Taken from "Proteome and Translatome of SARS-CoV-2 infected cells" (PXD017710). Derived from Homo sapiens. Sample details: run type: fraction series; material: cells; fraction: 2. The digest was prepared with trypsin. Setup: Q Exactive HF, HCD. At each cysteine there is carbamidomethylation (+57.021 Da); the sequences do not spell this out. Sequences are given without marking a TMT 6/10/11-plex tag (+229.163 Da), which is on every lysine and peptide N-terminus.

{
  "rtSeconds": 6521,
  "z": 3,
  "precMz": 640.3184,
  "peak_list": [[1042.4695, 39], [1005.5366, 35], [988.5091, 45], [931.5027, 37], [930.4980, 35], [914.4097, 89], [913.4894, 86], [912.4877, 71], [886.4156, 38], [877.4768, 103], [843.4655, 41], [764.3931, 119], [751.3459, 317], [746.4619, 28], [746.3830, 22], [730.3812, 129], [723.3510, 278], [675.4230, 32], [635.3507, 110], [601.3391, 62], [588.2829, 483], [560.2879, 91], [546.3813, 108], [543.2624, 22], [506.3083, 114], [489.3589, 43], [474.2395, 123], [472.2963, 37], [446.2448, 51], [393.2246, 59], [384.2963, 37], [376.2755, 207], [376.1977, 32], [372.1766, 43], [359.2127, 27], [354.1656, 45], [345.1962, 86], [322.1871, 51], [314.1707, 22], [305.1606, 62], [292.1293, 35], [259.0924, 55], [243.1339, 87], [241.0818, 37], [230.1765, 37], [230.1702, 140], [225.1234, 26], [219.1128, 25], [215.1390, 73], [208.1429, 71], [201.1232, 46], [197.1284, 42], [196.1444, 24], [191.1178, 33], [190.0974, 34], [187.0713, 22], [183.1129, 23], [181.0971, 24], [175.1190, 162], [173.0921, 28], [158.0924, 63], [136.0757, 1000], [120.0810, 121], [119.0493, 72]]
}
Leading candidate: DENYYQLEELAFR
Estimated confidence: 0.99
Chemical formula: C84[13C]4H128N19[15N]O28; Error: +1.2 ppm; Intensity explained: 75%; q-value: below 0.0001; Taxon: Homo sapiens; Order not shown by the fragments: none
Matched peaks: F immonium 120.0810, Y immonium 136.0757, y1-NH3 158.0924, y1 175.1190, int(AF-CO) 191.1178, int(LE-CO) 215.1390, int(AF) 219.1128, int(LE-H2O) 225.1234, cleaved tag 230.1702, int(EE-H2O) 241.0818, int(LE) 243.1339, int(EE) 259.0924, int(YQ) 292.1293, y2-NH3 305.1606, int(ELA) 314.1707, y2 322.1871, b1 345.1962, int(LEE-H2O) 354.1656, int(LEE) 372.1766, y3-NH3 376.1977, y3 393.2246, a2 446.2448, b2 474.2395, y4 506.3083, a3 560.2879, b3 588.2829, y5 635.3507, y11^2 723.3510, y6-H2O 746.3830, b4 751.3459, y6 764.3931, y7 877.4768, a5 886.4156, b5 914.4097, y8-NH3 988.5091, y8 1005.5366, b6 1042.4695